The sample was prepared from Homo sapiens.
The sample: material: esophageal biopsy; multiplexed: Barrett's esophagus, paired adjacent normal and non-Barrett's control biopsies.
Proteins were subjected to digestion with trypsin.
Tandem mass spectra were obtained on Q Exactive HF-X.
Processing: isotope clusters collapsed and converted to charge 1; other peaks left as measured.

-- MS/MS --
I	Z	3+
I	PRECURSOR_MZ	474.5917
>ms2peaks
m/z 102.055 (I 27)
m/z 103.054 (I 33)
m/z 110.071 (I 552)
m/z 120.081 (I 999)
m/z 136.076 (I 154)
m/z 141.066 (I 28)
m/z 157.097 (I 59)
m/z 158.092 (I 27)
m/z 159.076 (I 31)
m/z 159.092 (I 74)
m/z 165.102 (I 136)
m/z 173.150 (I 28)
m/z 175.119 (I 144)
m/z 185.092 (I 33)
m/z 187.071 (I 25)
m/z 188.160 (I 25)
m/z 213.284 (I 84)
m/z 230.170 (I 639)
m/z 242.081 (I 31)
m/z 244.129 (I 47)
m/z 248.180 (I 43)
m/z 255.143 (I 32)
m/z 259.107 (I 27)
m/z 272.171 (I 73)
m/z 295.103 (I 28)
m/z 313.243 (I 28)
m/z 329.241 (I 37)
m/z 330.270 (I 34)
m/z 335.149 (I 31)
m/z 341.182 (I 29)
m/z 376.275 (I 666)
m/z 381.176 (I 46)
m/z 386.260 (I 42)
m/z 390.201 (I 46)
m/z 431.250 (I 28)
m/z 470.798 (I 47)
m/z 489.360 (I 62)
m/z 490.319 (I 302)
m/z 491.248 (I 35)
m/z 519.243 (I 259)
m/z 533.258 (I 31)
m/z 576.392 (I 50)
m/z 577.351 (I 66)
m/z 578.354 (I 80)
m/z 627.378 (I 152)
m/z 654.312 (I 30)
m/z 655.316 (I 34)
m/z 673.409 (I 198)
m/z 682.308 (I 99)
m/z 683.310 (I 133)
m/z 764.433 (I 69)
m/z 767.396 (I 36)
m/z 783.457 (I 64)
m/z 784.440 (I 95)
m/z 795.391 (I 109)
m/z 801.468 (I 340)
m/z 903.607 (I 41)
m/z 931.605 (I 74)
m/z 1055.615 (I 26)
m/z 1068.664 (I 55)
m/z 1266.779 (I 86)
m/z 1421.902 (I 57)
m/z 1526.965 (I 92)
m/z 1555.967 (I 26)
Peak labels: y1 +K(+229.16) at 376.275, y2 +N at 490.319, y3 +H at 627.378, b1 +(+229.16)-C(+57.02) at 390.201, b2 +E at 519.243, b3 +Y at 682.308, b4 +L at 795.391, a2 at 491.248, a3 at 654.312, a4 at 767.396, imm(E) at 102.055, imm(H) at 110.071, imm(Y) at 136.076, tag ion at 230.170
Interpretation: (+229.16)-C(+57.02)EYLHNK(+229.16) [secure]
Error: -0.4 ppm
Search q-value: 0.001
Protein: RNA polymerase II elongation factor ELL2 (ELL2, O00472)
Protein's organism: Homo sapiens
Neutral mass: 1420.753 Da
Order not fixed by the main ion series: none